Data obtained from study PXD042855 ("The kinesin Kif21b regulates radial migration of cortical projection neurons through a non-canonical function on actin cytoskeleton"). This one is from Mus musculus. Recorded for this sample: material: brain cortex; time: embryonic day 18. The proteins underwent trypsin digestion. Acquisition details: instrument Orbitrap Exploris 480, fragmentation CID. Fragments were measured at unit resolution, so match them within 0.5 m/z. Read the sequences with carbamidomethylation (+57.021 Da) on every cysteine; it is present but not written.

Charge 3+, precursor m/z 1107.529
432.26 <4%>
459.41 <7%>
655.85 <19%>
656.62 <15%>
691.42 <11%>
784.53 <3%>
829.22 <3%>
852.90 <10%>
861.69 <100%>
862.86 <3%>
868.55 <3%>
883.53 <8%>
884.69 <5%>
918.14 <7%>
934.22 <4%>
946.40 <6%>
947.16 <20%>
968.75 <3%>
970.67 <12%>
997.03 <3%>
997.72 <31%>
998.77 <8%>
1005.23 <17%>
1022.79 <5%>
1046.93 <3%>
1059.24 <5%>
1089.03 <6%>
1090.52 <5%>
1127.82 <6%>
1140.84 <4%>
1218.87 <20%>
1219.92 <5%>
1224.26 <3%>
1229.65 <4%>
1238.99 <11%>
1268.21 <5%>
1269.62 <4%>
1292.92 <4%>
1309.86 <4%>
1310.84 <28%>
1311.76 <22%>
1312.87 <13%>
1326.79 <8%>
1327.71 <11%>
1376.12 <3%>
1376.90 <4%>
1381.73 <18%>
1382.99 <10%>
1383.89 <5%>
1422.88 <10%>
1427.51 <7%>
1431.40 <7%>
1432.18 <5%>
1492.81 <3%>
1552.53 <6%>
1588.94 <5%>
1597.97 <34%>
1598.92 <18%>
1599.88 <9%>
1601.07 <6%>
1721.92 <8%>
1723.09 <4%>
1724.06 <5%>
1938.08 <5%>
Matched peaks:
m/z 432.26: y4
m/z 459.41: b4
m/z 655.85: y12++
m/z 691.42: y13++
m/z 784.53: b7
m/z 852.90: y17-NH3++ or y17-H2O++
m/z 861.69: y17++
m/z 883.53: b8
m/z 884.69: b8 isotope
m/z 918.14: y18++
m/z 1218.87: y24++
m/z 1310.84: y12
m/z 1311.76: y12 isotope
m/z 1327.71: b12
m/z 1381.73: y13
m/z 1382.99: y27++
m/z 1431.40: y28++
m/z 1721.92: y17
m/z 1723.09: y17 isotope
Interpretation: VCAQPDLVN[Deamidated]ETVTGLPDGAAPTGTEYETLTAK via the M+1 peak 90%
Bond coverage: 10 of 31